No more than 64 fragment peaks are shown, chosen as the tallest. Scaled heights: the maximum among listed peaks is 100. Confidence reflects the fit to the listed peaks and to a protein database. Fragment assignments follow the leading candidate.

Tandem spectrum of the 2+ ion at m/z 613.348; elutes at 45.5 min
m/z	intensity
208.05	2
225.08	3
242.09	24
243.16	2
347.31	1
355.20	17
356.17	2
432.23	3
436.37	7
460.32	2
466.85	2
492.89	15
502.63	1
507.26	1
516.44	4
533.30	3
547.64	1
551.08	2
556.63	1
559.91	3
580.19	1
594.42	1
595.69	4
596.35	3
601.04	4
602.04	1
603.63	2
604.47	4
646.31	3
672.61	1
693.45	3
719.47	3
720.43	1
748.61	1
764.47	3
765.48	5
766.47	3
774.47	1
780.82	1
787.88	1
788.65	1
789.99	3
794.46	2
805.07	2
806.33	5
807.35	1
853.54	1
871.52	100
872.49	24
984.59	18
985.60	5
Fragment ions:
  225.08 b_2-NH3
  242.09 b_2
  355.20 b_3
  356.17 b_3 isotope
  432.23 y_3
  436.37 y_7++
  492.89 y_8++
  533.30 y_4
  604.47 parent-H2O++
  646.31 y_5
  693.45 b_6
  871.52 y_7
  872.49 y_7 isotope
  984.59 y_8
  985.60 y_8 isotope
Peptide call: LQIPQLTQER
Conf.: 99%
Modified residues: none; Chemical formula: C53H92N16O17; Monoisotopic mass: 1224.6826 Da; Share of listed intensity explained: 76%; Cleavages seen: 5 of 9; Measured neutral mass: 1224.681 Da; Residues the ladder does not order: L1-Q2, P4-Q5, Q8-R10

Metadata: Sample conditions: run type: fraction series; organism: Methanosaeta and Candidatus Velamenicoccus archaeovorus (enrichment culture); material: cells; medium: methanogenic medium with limonene as carbon source; extract: 10 000 S pellet (10kS cells); fraction: gel slice 10. Enzymatic digestion was performed using trypsin. Fragment spectra were generated by CID and measured on LTQ Orbitrap Velos. Fragment masses are of low resolution, good to about 0.5 m/z.